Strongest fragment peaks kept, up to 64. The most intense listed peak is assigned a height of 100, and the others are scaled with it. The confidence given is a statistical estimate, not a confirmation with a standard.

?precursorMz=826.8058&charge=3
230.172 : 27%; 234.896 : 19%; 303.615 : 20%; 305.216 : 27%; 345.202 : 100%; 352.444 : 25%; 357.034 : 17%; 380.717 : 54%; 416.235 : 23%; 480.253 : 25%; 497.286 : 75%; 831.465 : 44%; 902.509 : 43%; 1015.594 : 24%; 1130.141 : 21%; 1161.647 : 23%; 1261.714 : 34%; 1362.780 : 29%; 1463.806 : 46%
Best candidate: [TMTpro]-AGAQGAAAITTSGSTK[TMTpro]PPGAR (confidence 90%)
Modified residues: a TMTpro tag on the N-terminus and a TMTpro tag on K16; Matched intensity: 51%; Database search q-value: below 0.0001; Protein match: NAC-alpha domain-containing protein 1 (Nacad, Q5SWP3); Taxon: Mus musculus; Stretches of unproven order: A1-A7, S12-K16, P17-R21
Matched peaks:
* 305.216 = whole tag
* 480.253 = y5-NH3
* 497.286 = y5
* 831.465 = b7
* 902.509 = b8
* 1015.594 = b9
* 1261.714 = y10
* 1362.780 = y11
* 1463.806 = y12

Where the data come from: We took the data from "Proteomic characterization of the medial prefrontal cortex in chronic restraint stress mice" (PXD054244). The sample was prepared from Mus musculus. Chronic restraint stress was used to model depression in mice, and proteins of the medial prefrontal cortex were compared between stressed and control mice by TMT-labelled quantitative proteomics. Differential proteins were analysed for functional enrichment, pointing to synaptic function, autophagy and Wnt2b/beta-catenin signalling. The sample: material: medial prefrontal cortex. The protease here was trypsin. Acquired on Orbitrap Fusion Lumos.